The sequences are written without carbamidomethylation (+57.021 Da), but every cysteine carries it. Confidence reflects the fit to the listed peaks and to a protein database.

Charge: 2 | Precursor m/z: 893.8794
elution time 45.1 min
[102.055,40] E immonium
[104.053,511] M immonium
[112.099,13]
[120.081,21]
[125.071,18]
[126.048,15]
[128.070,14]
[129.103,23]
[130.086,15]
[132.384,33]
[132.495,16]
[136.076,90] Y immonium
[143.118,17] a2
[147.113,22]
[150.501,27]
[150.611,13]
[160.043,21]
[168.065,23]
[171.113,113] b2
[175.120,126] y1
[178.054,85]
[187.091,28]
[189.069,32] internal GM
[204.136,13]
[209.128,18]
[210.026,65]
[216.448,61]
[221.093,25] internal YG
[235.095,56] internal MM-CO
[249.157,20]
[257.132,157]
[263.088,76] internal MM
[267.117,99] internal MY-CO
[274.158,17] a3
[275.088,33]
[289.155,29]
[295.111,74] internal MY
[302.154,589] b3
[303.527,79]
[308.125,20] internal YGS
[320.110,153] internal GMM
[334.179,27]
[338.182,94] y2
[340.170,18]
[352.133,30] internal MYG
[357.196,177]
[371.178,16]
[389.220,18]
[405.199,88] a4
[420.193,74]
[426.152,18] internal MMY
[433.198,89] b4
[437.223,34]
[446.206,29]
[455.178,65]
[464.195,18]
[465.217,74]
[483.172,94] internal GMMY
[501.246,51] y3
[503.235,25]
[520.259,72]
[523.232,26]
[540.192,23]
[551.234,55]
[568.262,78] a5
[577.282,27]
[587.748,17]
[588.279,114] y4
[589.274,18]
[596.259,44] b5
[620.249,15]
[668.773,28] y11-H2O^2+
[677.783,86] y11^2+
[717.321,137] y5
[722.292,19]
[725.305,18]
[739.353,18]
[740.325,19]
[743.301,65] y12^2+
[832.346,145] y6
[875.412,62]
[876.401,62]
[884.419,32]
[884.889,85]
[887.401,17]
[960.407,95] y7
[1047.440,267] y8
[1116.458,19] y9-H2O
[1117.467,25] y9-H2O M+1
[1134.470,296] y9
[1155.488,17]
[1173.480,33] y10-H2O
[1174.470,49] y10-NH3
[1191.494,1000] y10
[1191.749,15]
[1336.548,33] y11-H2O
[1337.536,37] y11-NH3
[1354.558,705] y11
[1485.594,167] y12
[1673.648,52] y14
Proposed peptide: IGMMYGSSQDESYYR (0.99)
PTMs: none | Formula: C76H111N19O27S2 | Matched intensity: 74% | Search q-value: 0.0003 | Source protein: Extracellular solute-binding protein (KB449_16175, A0ABT6TIH9) | Precursor neutral mass: 1785.744 Da

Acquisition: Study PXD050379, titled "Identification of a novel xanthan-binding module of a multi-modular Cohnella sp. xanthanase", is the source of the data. The biological source of the sample is Cohnella sp. Conditions of this sample: strain: 56 VKM B-36720; genome: JAZDQE000000000; material: culture supernatant (secretome); extract: in-gel tryptic digest. Proteins were digested with trypsin. Acquisition: HCD on Q Exactive HF.